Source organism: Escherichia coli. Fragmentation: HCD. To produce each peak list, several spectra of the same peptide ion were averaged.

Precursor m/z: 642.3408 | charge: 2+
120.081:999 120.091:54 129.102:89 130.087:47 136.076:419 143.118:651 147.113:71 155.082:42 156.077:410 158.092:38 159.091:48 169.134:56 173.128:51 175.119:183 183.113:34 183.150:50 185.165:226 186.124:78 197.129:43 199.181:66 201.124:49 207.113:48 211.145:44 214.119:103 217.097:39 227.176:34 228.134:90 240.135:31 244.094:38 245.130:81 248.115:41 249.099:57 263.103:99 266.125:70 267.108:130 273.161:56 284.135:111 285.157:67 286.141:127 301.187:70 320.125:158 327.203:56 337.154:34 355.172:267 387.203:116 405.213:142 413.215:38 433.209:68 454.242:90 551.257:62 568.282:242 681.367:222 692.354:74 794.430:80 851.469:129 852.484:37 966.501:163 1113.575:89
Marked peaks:
156.077 y(1)
284.135 y(2)
355.172 y(3)
454.242 y(4)
568.282 y(5)
681.367 y(6)
851.469 y(8)
966.501 y(9)
1113.575 y(10)
433.209 b(4)
266.125 y(2)-H2O
267.108 y(2)-NH3
551.257 y(5)-NH3
143.118 a(2)
405.213 a(4)
186.124 int NV-CO
199.181 int LI-CO
214.119 int NV
227.176 int LI
228.134 int IN
263.103 int FN[Deamidated]
285.157 int NVA
286.141 int N[Deamidated]GL
320.125 int FN[Deamidated]G
327.203 int INV
413.215 int NVAQ
120.081 imm(F)
852.484 y(8) isotope
Candidate: AVFN[Deamidated]GLINVAQH - very strong
Mods: deamidation on N4
Elemental formula: C58H90N16O17
Calculated mass: 1282.6670 Da
Explained intensity: 68%
Backbone bonds with an ion: 9 of 11
Protein: Iron-sulfur cluster assembly protein SufD (sufD, P77689)